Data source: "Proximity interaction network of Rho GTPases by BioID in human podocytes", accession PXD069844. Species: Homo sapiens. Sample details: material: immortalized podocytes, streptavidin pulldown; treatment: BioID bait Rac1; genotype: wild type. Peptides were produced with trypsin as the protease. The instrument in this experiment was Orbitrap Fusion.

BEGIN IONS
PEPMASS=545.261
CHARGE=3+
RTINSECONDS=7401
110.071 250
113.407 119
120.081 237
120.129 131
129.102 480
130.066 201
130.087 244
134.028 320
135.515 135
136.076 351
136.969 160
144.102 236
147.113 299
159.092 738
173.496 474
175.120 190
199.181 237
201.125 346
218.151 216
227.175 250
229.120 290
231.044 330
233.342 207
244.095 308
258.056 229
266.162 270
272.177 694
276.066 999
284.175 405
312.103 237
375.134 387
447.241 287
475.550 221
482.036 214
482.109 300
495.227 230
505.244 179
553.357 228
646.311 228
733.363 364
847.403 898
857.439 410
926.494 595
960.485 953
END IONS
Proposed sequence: C(cm)NVWILDGDLYHK - very high, 99%
Monoisotopic mass: 1632.7606 Da
Share of listed intensity explained: 55%
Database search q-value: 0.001
Observed mass: 1632.761 Da
Order not shown by the fragments: C1-N2, W4-I5, D7-L10
Matched peaks:
- immonium H, 110.07
- y1-H2O, 129.10
- y1-NH3, 130.09
- a1, 134.03
- immonium Y, 136.08
- y1, 147.11
- immonium W, 159.09
- internal IL-CO, 199.18
- internal LD-CO, 201.13
- internal IL, 227.18
- internal LD, 229.12
- b2-H2O, 258.06
- y2-H2O, 266.16
- b2, 276.07
- y2, 284.18
- b3, 375.13
- y3, 447.24
- y7, 847.40
- y8, 960.49